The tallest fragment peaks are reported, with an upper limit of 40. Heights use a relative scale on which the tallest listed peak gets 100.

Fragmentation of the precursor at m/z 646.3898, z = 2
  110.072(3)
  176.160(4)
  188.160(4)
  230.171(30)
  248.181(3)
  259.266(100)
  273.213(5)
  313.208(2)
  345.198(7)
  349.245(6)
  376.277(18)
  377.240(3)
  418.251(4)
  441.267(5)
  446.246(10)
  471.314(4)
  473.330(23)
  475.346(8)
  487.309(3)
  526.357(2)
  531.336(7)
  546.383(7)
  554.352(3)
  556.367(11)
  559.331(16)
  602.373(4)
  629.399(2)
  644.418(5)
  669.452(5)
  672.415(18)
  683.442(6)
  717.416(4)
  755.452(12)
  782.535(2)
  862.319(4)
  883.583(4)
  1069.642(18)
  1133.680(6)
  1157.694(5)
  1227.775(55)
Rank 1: (+229.16)-DTLLM(+15.99)PK(+229.16) (99%)
PTMs: a TMT 6/10/11-plex tag on the N-terminus, oxidation on M5 and a TMT 6/10/11-plex tag on K7
Formula: C52[13C]8H104N10[15N]2O16S
Calculated monoisotopic mass: 1290.7623 Da
Share of listed intensity explained: 39%
Bonds covered: 6 of 6
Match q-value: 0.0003
Taxon: Bacillus subtilis
Precursor neutral mass: 1290.765 Da
Order not fixed by the main ion series: none
What each peak is: {"376.277": "y1", "473.330": "y2", "345.198": "b1", "446.246": "b2", "559.331": "b3", "672.415": "b4", "556.367": "y3-CH4SO", "669.452": "y4-CH4SO", "782.535": "y5-CH4SO", "883.583": "y6-CH4SO", "755.452": "b5-CH4SO", "418.251": "a2", "531.336": "a3", "644.418": "a4", "230.171": "tag ion"}

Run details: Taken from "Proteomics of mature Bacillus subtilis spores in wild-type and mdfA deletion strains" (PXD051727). The biological source of the sample is Bacillus subtilis PY79. Sample details: strain: PY79; material: mature spores; extract: high pH reversed-phase peptide fraction; fraction: 5. For digestion, trypsin was used. The experiment used Orbitrap Fusion as its mass spectrometer.